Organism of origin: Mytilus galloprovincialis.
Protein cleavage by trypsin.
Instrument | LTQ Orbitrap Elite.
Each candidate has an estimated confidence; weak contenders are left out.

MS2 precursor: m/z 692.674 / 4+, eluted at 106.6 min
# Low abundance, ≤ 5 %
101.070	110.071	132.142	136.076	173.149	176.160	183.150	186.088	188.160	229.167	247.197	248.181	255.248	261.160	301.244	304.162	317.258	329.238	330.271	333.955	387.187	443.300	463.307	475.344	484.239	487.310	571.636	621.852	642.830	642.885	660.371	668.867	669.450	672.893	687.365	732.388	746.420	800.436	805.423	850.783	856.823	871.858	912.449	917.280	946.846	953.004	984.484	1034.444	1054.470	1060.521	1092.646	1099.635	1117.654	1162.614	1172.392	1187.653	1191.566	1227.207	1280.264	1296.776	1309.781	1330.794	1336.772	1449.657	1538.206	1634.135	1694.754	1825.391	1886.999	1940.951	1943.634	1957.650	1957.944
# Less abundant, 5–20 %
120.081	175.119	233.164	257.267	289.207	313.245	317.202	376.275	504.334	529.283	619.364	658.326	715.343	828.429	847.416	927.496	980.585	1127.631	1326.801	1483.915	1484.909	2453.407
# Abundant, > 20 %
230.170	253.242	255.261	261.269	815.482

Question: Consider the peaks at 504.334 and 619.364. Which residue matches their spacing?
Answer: Gap: 115.030 | Match: aspartate (D) | Residue mass: 115.027

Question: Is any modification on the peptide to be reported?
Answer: Yes, the peptide bears a TMT 6/10/11-plex tag on the N-terminus, a TMT 6/10/11-plex tag on K8, a TMT 6/10/11-plex tag on K12 and a TMT 6/10/11-plex tag on K17.

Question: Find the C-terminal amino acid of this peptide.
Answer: K, that is, lysine.

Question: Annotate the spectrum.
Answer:
mz,ion
101.070,immonium Q
230.170,tag ion
289.207,a1
317.202,b1
376.275,y1
487.310,y2-NH3
504.334,y2
529.283,b3
619.364,y3
642.885,b8 2+
658.326,b4
669.450,K(tmt)PIT internal
715.343,b5
800.436,a6
815.482,y5
828.429,b6
927.496,b7
1483.915,y9
1484.909,y9 M+1

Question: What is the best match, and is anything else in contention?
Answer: (tmt)-SPDEGLVK(tmt)PITK(tmt)PVDQK(tmt) (confidence 99%)